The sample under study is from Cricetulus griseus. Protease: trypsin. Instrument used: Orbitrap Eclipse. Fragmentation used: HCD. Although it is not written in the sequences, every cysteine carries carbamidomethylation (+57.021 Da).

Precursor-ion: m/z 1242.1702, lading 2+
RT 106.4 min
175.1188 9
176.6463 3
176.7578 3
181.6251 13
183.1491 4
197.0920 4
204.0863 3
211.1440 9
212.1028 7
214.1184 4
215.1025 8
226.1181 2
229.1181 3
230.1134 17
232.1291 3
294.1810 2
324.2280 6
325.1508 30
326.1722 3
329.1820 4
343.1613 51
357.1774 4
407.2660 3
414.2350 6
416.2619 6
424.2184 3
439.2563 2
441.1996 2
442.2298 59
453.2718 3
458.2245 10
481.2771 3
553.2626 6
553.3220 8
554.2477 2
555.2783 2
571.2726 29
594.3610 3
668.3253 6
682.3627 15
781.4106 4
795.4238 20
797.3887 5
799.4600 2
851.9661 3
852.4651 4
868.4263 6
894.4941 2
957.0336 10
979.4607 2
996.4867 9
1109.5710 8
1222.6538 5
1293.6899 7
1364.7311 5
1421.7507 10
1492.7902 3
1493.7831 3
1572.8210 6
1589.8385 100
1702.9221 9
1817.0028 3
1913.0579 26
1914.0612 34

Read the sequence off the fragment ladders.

A precursor at m/z 1242.1702 with charge 2+ means a neutral mass of 2482.326 Da.

Start at 19.018 (water plus a proton) and follow the y series from the C-terminus:
y1 175.1188: +156.1010 = R
y 416.2619: +241.1431 = a gap that fits L/I + Q (order open)
y 553.3220: +137.0601 = H
y 682.3627: +129.0407 = E
y 797.3887: +115.0260 = D
y 868.4263: +71.0376 = A
y 996.4867: +128.0604 = Q
y 1109.5710: +113.0843 = L/I
y 1222.6538: +113.0828 = L/I
y 1293.6899: +71.0361 = A
y 1364.7311: +71.0412 = A
y 1421.7507: +57.0196 = G
y 1492.7902: +71.0395 = A
y 1589.8385: +97.0483 = P
y 1702.9221: +113.0836 = L/I
y 1913.0579: +210.1358 = a gap that fits L/I + P (order open)
Final y -> MH+: 570.28 = a stretch that the mass alone does not identify

b ladder, starting at 1.007 for a proton, read from the N-terminus:
b2 215.1025: +214.0952 = a gap that fits D + V (order open)
b3 343.1613: +128.0588 = Q
b4 442.2298: +99.0685 = V
b5 571.2726: +129.0428 = E
b6 668.3253: +97.0527 = P
b7 781.4106: +113.0853 = L/I
b8 894.4941: +113.0835 = L/I

Result: [214.0952 Da]QVEPLLPAGAALLQADEH[241.1431 Da]R, incomplete where a mass is shown. Each L may be isoleucine.

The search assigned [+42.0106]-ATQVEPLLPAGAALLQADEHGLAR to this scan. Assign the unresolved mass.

The gap of 214.0952 is [+42.0106]-AT, calculated 214.095.
The gap of 241.1431 is GLA, calculated 241.143.
Total: 2482.318 Da calculated, 2482.326 Da from the precursor.

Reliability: 99%
Explained peaks:
y16: 1589.8385
b4: 442.2298
b3: 343.1613
y19+i: 1914.0612
b3-H2O: 325.1508
b5: 571.2726
y19: 1913.0579
y16²⁺: 795.4238
TQ internal: 230.1134
y6: 682.3627
y19²⁺: 957.0336
TQVE internal: 458.2245
y14: 1421.7507
PL internal: 211.1440
y9: 996.4867
y1: 175.1188
y17: 1702.9221
y10: 1109.5710
y5: 553.3220
b2: 215.1025
TQ-H2O internal: 212.1028
y12: 1293.6899
y8: 868.4263
y4: 416.2619
y16-NH3: 1572.8210
PLL internal: 324.2280
a4: 414.2350
b6: 668.3253
b5-H2O: 553.2626
y11: 1222.6538
y7: 797.3887
y13: 1364.7311
y17²⁺+i: 852.4651
QVE internal: 357.1774
b2-H2O: 197.0920
PL-CO internal: 183.1491
TQV internal: 329.1820
b7: 781.4106
y15+i: 1493.7831
PAGAAL internal: 481.2771
b4-H2O: 424.2184
EPLL internal: 453.2718
y15: 1492.7902
y17²⁺: 851.9661
VE internal: 229.1181
VEP internal: 326.1722
y9-NH3: 979.4607
VEPL internal: 439.2563
PAG internal: 226.1181
b8: 894.4941
b5-NH3: 554.2477